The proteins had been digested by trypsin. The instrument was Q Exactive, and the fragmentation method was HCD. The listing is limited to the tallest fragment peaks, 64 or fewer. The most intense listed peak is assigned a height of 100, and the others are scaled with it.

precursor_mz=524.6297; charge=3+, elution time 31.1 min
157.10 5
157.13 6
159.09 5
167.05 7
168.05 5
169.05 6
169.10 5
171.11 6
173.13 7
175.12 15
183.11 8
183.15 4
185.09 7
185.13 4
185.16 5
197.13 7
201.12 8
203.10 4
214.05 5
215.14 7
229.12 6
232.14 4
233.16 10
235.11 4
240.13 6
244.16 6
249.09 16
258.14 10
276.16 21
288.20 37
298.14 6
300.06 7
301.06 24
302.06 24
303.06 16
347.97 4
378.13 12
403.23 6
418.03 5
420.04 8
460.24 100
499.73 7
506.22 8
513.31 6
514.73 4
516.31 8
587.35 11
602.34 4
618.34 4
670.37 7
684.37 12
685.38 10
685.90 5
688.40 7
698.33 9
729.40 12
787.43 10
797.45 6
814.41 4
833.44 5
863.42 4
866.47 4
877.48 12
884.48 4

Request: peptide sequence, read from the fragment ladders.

Precursor (3+) at m/z 524.6297: neutral mass 1570.867 Da.

y series, read from the C-terminus, beginning at water plus a proton (19.018):
y1 175.12: +156.10 = R
y2 288.20: +113.08 = L/I
y3 403.23: +115.03 = D
y4 516.31: +113.08 = L/I
y5 587.35: +71.04 = A
y6 688.40: +101.05 = T
From: last y ion; to: whole peptide (MH+); difference: 883.47 = a gap that this step does not resolve

b ladder from the N-terminus, baseline proton = 1.007:
b2 203.10: +202.09 = maybe A + M, or T + T; order not shown
b 684.37: +481.27 = a gap that this step does not resolve
b 797.45: +113.08 = L/I
b 884.48: +87.03 = S

These steps get as far as {202.09}{481.27}LSTALDLR, leaving the gaps open. Read L as L or I.

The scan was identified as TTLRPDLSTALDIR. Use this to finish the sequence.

202.09 = TT (calculated 202.095)
481.27 = LRPD (calculated 481.265)
Whole peptide: calculated 1570.868 Da, measured 1570.867.

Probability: 99%
Assignments:
  175.12 y1+
  185.09 b2-H2O+
  203.10 b2+
  288.20 y2+
  403.23 y3+
  516.31 y4+
  587.35 y5+
  684.37 b6+
  688.40 y6+
  797.45 b7+
  866.47 b8-H2O+
  884.48 b8+